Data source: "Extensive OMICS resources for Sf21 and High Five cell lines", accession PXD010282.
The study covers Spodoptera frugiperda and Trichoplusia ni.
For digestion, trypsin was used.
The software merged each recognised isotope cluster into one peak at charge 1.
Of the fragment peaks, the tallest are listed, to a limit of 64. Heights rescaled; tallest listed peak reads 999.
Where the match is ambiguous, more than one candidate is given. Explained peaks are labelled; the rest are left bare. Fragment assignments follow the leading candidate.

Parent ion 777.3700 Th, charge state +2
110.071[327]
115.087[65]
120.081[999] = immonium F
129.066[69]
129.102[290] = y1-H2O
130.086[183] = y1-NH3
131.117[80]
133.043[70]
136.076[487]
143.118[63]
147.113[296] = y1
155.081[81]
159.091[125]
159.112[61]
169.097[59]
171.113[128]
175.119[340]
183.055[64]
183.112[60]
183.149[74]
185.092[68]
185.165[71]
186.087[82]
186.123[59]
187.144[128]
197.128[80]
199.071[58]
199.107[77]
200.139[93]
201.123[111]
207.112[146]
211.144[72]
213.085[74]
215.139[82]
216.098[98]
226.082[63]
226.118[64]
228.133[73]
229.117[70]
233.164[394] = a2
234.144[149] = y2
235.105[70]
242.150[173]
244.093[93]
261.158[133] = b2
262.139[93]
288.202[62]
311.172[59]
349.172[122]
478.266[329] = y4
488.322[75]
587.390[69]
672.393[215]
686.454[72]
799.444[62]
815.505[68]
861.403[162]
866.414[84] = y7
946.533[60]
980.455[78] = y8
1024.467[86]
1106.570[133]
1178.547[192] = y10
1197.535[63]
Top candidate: FLDPTNEQMPFSK (confidence 0.99)
Mods: none
Chemical formula: C70H104N16O22S
Error: +1.5 ppm
Matched intensity: 36%
Bond coverage: 7 of 12
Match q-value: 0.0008
Residues whose order the peaks leave open: F1-L2, P4-T5, E7-M9, P10-F11